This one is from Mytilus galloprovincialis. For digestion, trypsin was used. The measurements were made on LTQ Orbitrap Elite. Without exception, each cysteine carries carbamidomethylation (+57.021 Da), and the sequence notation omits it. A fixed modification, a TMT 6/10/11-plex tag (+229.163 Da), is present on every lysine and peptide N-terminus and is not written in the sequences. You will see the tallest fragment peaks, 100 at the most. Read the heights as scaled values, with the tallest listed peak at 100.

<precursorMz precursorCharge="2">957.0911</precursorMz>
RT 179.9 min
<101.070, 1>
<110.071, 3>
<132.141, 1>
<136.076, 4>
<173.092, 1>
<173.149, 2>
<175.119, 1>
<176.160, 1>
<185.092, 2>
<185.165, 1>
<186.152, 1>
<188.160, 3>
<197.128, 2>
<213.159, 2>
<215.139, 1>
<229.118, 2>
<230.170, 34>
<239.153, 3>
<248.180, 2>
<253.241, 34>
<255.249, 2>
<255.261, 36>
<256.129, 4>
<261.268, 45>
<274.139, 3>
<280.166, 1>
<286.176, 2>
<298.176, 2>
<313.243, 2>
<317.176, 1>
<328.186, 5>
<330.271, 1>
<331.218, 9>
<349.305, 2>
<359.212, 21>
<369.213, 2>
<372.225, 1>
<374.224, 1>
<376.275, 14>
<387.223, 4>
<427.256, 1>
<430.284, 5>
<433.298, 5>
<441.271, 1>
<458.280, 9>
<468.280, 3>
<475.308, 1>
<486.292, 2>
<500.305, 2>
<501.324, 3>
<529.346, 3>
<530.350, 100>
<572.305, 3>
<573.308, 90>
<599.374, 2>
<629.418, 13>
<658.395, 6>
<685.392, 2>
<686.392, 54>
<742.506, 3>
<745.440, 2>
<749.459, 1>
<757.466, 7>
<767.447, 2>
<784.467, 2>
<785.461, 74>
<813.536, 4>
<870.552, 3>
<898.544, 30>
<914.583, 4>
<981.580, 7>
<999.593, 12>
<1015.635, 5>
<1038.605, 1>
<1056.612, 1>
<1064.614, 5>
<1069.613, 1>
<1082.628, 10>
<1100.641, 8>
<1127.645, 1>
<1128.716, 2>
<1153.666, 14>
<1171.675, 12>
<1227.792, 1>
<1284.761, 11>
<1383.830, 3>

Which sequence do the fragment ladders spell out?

From precursor m/z 957.0911 and charge 2+, the neutral mass comes to 1912.168 Da.

Reading the y ions from the C-terminus, with water plus a proton (19.018) as the start:
y1 376.275: +357.257 = K(+229.16)
y2 433.298: +57.023 = G
y3 530.350: +97.052 = P
y4 629.418: +99.068 = V
y5 742.506: +113.088 = L/I
y6 813.536: +71.030 = A
y7 914.583: +101.047 = T
y8 1015.635: +101.052 = T
y9 1128.716: +113.081 = L/I
y10 1227.792: +99.076 = V
MH+ exceeds the last y ion by 685.38, corresponding to a gap, not read here

b ladder as read from the N-terminus, with a proton (1.007) as the base:
b1 359.212: +358.205 = E with the terminal +229.16
b2 458.280: +99.068 = V
b3 573.308: +115.028 = D
b4 686.392: +113.084 = L/I
b5 785.461: +99.069 = V
b6 898.544: +113.083 = L/I
b7 999.593: +101.049 = T
b8 1100.641: +101.048 = T
b9 1171.675: +71.034 = A
b10 1284.761: +113.086 = L/I
b11 1383.830: +99.069 = V
From the last b ion up to MH+ less water: 511.33 = a gap, not read here

The peptide that matches is EVDIVITTALVPGK, with a calculated mass of 1912.165 Da. Telling L from I takes more than these masses.

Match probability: 99%
Assigned peaks:
mz,ion
173.092,int. TA
185.165,int. IV-CO
197.128,int. VP
213.159,int. IV
215.139,int. IT
229.118,int. DI
230.170,whole tag
256.129,int. TTA-H2O
274.139,int. TTA
286.176,int. TAL
328.186,int. VDI
331.218,a1
359.212,b1
376.275,y1
387.223,int. ITTA
427.256,int. VDIV
430.284,a2
433.298,y2
441.271,int. DIVI
458.280,b2
530.350,y3
573.308,b3
629.418,y4
658.395,a4
686.392,b4
742.506,y5
757.466,a5
767.447,b5-H2O
785.461,b5
813.536,y6
870.552,a6
898.544,b6
914.583,y7
981.580,b7-H2O
999.593,b7
1015.635,y8
1082.628,b8-H2O
1100.641,b8
1128.716,y9
1153.666,b9-H2O
1171.675,b9
1227.792,y10
1284.761,b10
1383.830,b11